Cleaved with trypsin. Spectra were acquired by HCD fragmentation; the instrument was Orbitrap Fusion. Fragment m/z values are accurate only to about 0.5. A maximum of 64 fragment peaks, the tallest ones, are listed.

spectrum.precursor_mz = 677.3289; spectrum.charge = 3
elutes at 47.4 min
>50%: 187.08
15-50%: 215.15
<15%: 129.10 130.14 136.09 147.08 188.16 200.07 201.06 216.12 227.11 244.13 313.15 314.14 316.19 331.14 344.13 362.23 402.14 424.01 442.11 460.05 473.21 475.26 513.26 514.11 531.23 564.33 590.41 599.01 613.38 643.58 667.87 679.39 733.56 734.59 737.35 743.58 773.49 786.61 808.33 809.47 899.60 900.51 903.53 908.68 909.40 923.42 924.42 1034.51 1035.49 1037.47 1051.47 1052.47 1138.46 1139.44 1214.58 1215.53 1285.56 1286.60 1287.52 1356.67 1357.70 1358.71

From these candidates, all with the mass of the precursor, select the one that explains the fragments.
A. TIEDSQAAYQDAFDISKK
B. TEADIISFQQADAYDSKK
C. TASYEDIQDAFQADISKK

Answer: A
Compare the matched b and y ions: 16 for A, 5 for B and 6 for C.

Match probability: 99%
Fragment matches: 187.08 a2+, 215.15 b2+, 129.10 y1-H2O+, 136.09 imm Y, 923.42 y8+, 1214.58 y10+, 362.23 y3+, 1285.56 y11+, 1051.47 y9+, 475.26 y4+, 1286.60 y11+ iso1, 590.41 y5+, 147.08 y1+, 1356.67 y12+, 786.61 y14++, 1034.51 y9-NH3+, 737.35 y6+, 1357.70 y12+ iso1, 924.42 y8+ iso1, 344.13 b3+, 316.19 a3+, 1035.49 y9-NH3+ iso1